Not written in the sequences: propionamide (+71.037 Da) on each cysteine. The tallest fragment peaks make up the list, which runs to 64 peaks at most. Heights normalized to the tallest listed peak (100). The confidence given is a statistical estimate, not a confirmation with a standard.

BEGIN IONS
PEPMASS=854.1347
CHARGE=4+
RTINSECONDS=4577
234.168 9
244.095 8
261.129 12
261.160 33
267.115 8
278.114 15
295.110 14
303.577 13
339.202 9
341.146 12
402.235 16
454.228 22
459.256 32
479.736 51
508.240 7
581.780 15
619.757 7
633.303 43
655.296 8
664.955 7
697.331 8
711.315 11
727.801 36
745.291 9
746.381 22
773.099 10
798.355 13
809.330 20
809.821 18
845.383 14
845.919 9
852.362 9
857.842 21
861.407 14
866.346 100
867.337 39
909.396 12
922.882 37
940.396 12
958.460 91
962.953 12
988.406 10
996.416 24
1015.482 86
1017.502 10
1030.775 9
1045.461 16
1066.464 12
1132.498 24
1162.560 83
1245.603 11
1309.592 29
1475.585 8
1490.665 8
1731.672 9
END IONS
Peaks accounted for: 402.235 is y(4) | 459.256 is y(5) +G | 633.303 is y(6) +C | 746.381 is y(7) +I | 861.407 is y(8) +D | 958.460 is y(9) +P | 479.736 is y(9)(2+) | 1015.482 is y(10) +G | 508.240 is y(10)(2+) | 1162.560 is y(11) +F | 581.780 is y(11)(2+) | 1309.592 is y(12) +M(+15.99) | 655.296 is y(12)(2+) | 261.160 is b(2) +LF | 996.416 is b(18)(2+) | 261.129 is internal-IM(+15.99) | 267.115 is internal-M(+15.99)F-CO | 278.114 is internal-YN | 295.110 is internal-M(+15.99)F | 339.202 is internal-PAGL | 454.228 is internal-PAGLD
Best match: LFPAGLDQTDMHGDSEYNIM(+15.99)FGPDICGPGTK, probability 90%
Molecular formula: C148H221N37O50S3; Error: +1.4 ppm; Matched intensity: 53%; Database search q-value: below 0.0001; From protein: Calreticulin (CALR, P52193); Protein's organism: Bos taurus; Precursor neutral mass: 3412.510 Da; Residues whose order the peaks leave open: L1-F2, P3-N18, P28-K31

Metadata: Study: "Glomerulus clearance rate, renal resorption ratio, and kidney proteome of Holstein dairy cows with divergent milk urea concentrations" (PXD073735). This sample is of Bos taurus origin. Digested with trypsin. Instrument for these spectra: Q Exactive HF.